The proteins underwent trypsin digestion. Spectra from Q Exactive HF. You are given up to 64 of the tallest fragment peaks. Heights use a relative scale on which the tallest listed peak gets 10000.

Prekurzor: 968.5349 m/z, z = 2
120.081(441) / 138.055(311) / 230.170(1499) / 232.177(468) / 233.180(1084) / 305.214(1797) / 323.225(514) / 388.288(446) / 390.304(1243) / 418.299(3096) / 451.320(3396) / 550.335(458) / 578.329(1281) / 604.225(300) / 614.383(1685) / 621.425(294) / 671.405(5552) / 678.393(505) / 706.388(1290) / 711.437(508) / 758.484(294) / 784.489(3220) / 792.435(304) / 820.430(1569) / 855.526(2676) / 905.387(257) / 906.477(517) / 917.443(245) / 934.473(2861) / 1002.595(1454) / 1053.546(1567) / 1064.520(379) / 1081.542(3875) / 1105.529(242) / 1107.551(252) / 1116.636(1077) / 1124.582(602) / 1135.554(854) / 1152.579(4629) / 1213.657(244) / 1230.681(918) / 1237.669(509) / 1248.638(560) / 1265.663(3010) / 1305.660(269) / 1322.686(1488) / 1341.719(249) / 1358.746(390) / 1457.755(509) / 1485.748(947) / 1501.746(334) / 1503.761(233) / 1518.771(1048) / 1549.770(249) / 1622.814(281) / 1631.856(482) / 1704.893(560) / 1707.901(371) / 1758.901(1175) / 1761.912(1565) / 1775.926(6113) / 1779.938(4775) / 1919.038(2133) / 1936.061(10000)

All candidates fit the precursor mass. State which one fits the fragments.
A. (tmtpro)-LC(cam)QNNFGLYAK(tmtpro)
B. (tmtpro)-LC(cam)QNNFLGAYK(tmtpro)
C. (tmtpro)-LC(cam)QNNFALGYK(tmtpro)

Candidate C: (tmtpro)-LC(cam)QNNFALGYK(tmtpro). Compare the matched b and y ions: 14 for A, 16 for B and 20 for C.

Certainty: very high, 99%
Peak annotations:
  120.08 imm(F)
  305.21 intact tag
  390.30 a1
  418.30 b1
  451.32 y1
  550.34 a2
  578.33 b2
  614.38 y2
  671.41 y3
  678.39 a3
  706.39 b3
  784.49 y4
  792.44 a4
  820.43 b4
  855.53 y5
  906.48 a5
  917.44 b5-17
  934.47 b5
  1002.60 y6
  1053.55 a6
  1064.52 b6-17
  1081.54 b6
  1116.64 y7
  1124.58 a7
  1135.55 b7-17
  1152.58 b7
  1213.66 y8-17
  1230.68 y8
  1237.67 a8
  1248.64 b8-17
  1265.66 b8
  1305.66 b9-17
  1322.69 b9
  1341.72 y9-17
  1358.75 y9
  1457.76 a10
  1485.75 b10
  1501.75 y10-17
  1518.77 y10
  1936.06 parent